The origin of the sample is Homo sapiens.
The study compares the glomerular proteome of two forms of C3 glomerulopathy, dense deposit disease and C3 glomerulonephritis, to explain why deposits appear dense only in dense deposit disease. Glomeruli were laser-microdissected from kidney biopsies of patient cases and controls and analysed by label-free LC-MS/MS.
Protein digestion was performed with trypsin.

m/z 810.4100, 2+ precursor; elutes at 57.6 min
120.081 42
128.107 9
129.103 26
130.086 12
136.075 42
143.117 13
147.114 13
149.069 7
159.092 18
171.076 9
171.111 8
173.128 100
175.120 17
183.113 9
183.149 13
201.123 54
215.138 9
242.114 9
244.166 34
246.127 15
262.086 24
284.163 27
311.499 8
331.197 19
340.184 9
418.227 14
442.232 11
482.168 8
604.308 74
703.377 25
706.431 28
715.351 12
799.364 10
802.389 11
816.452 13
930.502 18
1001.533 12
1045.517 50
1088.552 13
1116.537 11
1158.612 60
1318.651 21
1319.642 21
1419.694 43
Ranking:
  SITC[+57.0215]LDNLVWSSPK | 99%
Mods: carbamidomethylation on C4
Explained intensity: 67%
Measured neutral mass: 1618.805 Da
Cleavage: one end was not made by the enzyme
Residues the ladder does not order: S1-I2
Explained peaks: [(129.103, "y1-H2O"), (130.086, "y1-NH3"), (147.114, "y1"), (159.092, "imm(W)"), (173.128, "a2"), (183.113, "b2-H2O"), (201.123, "b2"), (215.138, "internal IT"), (244.166, "y2"), (262.086, "internal TC[+57.0215]"), (284.163, "b3-H2O"), (331.197, "y3"), (418.227, "y4"), (442.232, "internal DNLV"), (604.308, "y5"), (703.377, "y6"), (816.452, "y7"), (930.502, "y8"), (1045.517, "y9"), (1158.612, "y10"), (1318.651, "y11"), (1419.694, "y12")]